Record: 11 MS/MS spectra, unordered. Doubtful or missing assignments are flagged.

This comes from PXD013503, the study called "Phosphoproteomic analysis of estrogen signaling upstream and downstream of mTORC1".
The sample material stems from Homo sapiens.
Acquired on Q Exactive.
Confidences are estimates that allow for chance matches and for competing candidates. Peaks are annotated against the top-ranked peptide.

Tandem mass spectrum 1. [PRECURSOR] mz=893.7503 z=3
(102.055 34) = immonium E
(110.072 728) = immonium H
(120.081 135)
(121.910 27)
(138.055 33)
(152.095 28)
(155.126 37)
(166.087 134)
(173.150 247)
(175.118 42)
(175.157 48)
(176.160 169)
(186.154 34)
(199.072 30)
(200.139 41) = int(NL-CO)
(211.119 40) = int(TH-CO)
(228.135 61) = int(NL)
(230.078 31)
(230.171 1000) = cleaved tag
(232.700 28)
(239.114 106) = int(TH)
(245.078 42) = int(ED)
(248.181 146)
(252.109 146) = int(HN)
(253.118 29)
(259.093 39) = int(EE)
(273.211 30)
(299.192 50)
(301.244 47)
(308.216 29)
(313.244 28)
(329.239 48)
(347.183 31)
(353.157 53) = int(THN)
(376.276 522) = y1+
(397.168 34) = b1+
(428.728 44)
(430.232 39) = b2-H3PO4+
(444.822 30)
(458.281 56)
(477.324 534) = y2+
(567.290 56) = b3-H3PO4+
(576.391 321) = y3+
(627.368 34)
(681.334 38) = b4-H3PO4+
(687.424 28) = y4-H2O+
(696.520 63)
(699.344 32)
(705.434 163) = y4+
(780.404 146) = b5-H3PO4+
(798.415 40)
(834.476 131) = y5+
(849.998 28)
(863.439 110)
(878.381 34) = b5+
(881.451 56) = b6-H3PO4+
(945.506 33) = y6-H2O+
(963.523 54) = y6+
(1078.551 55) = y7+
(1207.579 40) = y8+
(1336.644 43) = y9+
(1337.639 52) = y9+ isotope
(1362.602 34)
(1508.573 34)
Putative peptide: [TMT6plex]-S[Phospho]MHNVTHNLEEDEEEVTK[TMT6plex] (confidence 99%)
Mods: a TMT 6/10/11-plex tag on the N-terminus, phosphorylation on S1 and a TMT 6/10/11-plex tag on K18; Formula: C103[13C]8H178N27[15N]2O43PS; Calculated mass: 2678.2301 Da; Explained intensity: 70%; Protein match: Protein FAM83B (FAM83B, Q5T0W9); Precursor neutral mass: 2678.229 Da; Residues the ladder does not order: M2-V5, T6-L9

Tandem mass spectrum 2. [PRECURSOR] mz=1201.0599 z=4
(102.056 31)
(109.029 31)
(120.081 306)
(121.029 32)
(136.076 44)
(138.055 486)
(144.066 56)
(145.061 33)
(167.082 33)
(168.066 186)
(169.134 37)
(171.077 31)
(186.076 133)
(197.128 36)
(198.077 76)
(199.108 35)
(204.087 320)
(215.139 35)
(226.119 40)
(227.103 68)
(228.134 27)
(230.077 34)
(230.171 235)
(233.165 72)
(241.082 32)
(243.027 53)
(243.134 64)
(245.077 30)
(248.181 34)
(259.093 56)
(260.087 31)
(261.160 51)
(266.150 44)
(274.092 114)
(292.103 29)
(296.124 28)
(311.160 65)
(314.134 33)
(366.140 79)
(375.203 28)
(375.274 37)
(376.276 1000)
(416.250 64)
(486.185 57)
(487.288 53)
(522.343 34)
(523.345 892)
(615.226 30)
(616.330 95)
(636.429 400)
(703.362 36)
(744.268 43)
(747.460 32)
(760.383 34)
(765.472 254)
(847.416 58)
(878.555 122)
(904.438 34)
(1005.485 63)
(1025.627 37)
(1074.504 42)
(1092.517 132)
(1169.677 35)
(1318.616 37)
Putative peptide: none found
Precursor neutral mass: 4800.210 Da

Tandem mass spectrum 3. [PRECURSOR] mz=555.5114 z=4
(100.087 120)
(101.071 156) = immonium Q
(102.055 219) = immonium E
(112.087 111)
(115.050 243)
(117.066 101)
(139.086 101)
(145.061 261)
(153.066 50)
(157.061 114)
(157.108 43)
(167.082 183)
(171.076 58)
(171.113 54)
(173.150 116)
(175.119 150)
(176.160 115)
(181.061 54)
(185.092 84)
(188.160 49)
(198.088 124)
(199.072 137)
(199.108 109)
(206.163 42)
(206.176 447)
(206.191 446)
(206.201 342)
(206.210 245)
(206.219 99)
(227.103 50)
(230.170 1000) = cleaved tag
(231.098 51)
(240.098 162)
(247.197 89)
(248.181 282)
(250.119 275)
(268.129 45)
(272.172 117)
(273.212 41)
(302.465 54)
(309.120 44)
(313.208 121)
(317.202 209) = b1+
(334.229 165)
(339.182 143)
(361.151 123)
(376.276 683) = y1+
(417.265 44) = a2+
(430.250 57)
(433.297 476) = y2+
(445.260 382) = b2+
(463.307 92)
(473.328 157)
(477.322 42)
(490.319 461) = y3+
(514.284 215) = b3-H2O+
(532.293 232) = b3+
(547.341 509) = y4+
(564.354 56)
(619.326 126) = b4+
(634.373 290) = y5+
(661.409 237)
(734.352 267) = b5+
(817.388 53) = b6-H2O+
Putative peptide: [TMT6plex]-SQSSDTEQQS[Phospho]PTSGGGK[TMT6plex] (confidence 70%) or [TMT6plex]-SQSSDT[Phospho]EQQSPTSGGGK[TMT6plex] (confidence 20%) or [TMT6plex]-SQSSDTEQQSPT[Phospho]SGGGK[TMT6plex] (confidence 5%)
The doubt is over which residue is modified.
Protein match: Eukaryotic translation initiation factor 4B (EIF4B, P23588); Precursor neutral mass: 2218.016 Da

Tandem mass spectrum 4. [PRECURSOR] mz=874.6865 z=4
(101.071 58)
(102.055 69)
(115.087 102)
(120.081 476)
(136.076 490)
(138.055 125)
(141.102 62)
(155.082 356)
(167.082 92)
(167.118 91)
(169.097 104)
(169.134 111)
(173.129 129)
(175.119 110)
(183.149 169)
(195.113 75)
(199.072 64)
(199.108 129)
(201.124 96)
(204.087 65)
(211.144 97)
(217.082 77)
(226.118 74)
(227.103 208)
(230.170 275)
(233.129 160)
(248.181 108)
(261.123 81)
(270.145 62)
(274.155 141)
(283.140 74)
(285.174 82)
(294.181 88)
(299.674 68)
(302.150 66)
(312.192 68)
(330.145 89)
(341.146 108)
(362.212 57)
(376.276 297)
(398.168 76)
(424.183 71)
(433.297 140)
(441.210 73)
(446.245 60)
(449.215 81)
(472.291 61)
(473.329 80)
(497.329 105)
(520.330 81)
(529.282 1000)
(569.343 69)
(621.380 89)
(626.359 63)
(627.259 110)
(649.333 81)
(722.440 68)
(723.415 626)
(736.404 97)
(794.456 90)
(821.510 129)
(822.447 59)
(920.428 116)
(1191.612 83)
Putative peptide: no confident match
Precursor neutral mass: 3494.717 Da

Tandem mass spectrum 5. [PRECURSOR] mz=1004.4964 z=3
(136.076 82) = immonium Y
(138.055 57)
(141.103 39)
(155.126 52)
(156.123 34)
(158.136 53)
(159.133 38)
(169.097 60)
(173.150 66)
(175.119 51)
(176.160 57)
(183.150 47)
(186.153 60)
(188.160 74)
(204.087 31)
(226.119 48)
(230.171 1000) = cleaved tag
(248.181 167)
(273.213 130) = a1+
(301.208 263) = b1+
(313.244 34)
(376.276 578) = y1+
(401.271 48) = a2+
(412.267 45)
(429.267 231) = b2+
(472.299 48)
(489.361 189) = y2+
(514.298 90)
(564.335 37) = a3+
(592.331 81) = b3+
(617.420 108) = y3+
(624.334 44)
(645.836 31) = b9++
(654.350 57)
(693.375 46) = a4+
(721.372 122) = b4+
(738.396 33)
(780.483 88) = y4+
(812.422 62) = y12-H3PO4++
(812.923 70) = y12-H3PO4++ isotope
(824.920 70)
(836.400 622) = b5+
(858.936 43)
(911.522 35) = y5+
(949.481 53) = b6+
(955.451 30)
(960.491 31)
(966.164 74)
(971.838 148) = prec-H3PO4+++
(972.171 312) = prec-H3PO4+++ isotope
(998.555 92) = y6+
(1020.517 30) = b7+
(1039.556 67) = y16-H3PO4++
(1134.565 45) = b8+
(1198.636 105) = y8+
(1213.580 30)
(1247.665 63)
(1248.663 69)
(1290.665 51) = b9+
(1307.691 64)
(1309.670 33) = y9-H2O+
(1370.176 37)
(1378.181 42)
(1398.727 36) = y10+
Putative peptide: [TMT6plex]-AQYEDIANRS[Phospho]RAEAESMYQIK[TMT6plex] (confidence 95%)
Mods: a TMT 6/10/11-plex tag on the N-terminus, phosphorylation on S10 and a TMT 6/10/11-plex tag on K21; Formula: C120[13C]8H206N33[15N]2O44PS; Calculated mass: 3010.4625 Da; Explained intensity: 72%; Protein match: Keratin, type II cytoskeletal 8 (KRT8, P05787); Precursor neutral mass: 3010.467 Da; Residues the ladder does not order: S10-R11, A12-E13, A14-E15

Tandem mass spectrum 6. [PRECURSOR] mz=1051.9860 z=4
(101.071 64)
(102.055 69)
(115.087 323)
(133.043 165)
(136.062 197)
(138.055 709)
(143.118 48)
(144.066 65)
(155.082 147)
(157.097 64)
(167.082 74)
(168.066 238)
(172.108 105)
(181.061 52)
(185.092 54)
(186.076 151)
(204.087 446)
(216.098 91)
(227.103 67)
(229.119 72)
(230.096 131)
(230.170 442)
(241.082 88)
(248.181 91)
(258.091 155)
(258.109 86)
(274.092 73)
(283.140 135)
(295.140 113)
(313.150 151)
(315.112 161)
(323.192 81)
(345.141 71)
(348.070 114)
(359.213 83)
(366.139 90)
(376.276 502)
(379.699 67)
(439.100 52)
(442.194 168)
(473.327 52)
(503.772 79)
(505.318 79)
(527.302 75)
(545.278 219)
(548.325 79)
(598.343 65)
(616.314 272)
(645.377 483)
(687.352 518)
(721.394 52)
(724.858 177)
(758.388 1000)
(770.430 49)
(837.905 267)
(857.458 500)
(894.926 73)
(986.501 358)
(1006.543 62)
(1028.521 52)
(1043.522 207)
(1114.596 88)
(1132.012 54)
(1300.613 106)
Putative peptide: unidentified
Precursor neutral mass: 4203.915 Da

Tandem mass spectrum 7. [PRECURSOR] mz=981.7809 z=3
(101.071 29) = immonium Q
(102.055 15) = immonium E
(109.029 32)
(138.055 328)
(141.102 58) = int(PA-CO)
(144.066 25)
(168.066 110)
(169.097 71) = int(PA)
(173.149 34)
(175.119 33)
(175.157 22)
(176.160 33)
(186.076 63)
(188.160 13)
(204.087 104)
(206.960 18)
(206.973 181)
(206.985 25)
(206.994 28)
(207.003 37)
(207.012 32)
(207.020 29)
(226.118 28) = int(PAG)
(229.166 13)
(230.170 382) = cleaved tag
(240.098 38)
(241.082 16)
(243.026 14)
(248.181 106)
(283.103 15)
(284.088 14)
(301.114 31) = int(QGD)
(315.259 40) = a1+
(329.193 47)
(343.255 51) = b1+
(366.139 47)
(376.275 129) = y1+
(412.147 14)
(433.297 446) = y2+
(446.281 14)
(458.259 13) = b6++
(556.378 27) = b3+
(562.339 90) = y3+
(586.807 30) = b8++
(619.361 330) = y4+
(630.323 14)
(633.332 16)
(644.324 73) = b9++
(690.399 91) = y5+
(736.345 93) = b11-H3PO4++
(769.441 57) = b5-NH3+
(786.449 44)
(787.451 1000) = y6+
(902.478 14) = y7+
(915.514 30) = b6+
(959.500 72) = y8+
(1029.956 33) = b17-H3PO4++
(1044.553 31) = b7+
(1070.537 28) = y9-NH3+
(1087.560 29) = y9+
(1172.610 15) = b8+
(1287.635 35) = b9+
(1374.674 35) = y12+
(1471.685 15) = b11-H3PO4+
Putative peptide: [TMT6plex]-LGRETEEQDS[Phospho]DSAEQGDPAGEGK[TMT6plex] (confidence 90%) or [TMT6plex]-LGRETEEQDSDS[Phospho]AEQGDPAGEGK[TMT6plex] (confidence 10%)
The doubt is over which residue is modified.
Mods: a TMT 6/10/11-plex tag on the N-terminus, phosphorylation on S10 and a TMT 6/10/11-plex tag on K23; Formula: C110[13C]8H190N31[15N]2O52P; Calculated mass: 2942.3184 Da; Explained intensity: 69%; Protein match: Tripartite motif-containing protein 16 (TRIM16, O95361); Precursor neutral mass: 2942.321 Da; Residues the ladder does not order: G2-R3, E4-E6, S10-D11, S12-E14

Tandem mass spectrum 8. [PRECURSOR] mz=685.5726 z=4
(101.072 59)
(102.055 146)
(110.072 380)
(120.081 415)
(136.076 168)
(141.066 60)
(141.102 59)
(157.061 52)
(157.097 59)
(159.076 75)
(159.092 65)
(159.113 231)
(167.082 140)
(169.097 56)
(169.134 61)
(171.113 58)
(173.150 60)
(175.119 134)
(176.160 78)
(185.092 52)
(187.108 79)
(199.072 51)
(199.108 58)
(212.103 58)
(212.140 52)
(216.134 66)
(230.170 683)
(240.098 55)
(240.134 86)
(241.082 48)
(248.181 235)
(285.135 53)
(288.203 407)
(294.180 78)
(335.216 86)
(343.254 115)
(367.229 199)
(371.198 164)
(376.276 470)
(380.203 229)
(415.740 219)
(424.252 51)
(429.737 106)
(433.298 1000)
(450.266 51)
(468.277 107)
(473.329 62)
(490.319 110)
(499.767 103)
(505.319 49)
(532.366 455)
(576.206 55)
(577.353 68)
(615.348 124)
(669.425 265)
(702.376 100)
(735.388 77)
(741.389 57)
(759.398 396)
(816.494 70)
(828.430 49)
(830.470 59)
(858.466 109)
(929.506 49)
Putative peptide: unidentified
Precursor neutral mass: 2738.261 Da

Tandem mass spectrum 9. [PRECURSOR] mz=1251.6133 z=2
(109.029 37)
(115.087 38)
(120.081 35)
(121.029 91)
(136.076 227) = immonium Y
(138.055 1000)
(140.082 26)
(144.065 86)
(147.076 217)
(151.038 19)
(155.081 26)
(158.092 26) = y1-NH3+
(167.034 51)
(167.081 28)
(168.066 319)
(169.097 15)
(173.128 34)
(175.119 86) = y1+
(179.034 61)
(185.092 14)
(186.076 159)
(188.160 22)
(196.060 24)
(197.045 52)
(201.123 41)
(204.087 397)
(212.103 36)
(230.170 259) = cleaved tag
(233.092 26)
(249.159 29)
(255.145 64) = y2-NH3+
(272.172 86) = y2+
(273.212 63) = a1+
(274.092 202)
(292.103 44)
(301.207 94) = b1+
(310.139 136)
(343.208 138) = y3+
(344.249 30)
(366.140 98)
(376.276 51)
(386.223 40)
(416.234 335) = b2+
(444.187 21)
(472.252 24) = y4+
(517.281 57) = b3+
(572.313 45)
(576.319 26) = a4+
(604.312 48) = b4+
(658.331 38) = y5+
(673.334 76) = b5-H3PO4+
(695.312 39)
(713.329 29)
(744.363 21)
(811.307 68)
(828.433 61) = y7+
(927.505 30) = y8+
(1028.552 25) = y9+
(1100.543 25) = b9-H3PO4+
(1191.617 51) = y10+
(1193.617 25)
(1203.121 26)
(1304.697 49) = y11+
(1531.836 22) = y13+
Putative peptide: [TMT6plex]-ADTSS[Phospho]AENILYTVGLWEAPR (confidence 95%)
Mods: a TMT 6/10/11-plex tag on the N-terminus and phosphorylation on S5; Formula: C105[13C]4H170N26[15N]O38P; Calculated mass: 2501.2042 Da; Explained intensity: 34%; Protein match: Protein Shroom2 (SHROOM2, Q13796); Precursor neutral mass: 2501.212 Da; Residues the ladder does not order: S5-E7, N8-I9, G14-L15

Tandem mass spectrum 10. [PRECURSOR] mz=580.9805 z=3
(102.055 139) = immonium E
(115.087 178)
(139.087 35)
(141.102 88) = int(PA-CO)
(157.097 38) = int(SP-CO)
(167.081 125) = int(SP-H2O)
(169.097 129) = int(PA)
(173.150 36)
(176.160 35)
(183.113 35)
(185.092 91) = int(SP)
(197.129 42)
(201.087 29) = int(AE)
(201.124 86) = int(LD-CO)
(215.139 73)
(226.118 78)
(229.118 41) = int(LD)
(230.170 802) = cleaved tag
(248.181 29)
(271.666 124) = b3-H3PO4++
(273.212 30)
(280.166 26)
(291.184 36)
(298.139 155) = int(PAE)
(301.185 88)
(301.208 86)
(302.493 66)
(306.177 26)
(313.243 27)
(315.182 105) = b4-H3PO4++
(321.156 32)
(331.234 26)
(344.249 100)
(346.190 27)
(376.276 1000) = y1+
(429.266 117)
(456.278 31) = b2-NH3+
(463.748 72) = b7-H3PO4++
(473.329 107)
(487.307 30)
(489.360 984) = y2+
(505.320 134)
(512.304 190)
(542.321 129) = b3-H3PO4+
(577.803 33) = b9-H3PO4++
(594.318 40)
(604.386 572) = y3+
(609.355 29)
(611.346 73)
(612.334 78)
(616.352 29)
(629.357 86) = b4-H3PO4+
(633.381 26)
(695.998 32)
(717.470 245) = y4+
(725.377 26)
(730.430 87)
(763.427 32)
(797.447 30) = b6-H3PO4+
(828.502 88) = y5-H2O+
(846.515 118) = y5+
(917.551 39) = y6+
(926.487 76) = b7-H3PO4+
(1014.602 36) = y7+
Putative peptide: [TMT6plex]-RSS[Phospho]SPAELDLK[TMT6plex] (confidence 85%) or [TMT6plex]-RS[Phospho]SSPAELDLK[TMT6plex] (confidence 10%)
The doubt is over which residue is modified.
Mods: a TMT 6/10/11-plex tag on the N-terminus, phosphorylation on S3 and a TMT 6/10/11-plex tag on K11; Formula: C66[13C]8H128N17[15N]2O26P; Calculated mass: 1739.9225 Da; Explained intensity: 72%; Protein match: Ral GTPase-activating protein subunit alpha-2 (RALGAPA2, Q2PPJ7); Precursor neutral mass: 1739.920 Da; Residues the ladder does not order: R1-S4

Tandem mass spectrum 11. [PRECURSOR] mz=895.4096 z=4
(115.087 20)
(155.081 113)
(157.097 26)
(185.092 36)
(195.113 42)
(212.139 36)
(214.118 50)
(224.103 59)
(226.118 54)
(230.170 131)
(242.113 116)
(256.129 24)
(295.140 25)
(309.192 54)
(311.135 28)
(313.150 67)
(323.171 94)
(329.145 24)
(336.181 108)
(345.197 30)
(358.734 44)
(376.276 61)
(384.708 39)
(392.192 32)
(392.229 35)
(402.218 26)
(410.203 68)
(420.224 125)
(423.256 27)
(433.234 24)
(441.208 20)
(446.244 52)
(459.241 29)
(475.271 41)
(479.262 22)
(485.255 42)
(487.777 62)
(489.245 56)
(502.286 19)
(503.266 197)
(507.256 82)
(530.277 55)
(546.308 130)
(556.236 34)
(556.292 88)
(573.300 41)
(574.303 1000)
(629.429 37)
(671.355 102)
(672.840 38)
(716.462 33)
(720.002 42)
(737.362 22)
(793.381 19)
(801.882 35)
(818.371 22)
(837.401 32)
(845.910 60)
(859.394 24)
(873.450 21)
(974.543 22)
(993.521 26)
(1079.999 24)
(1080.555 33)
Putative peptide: unknown
Precursor neutral mass: 3577.609 Da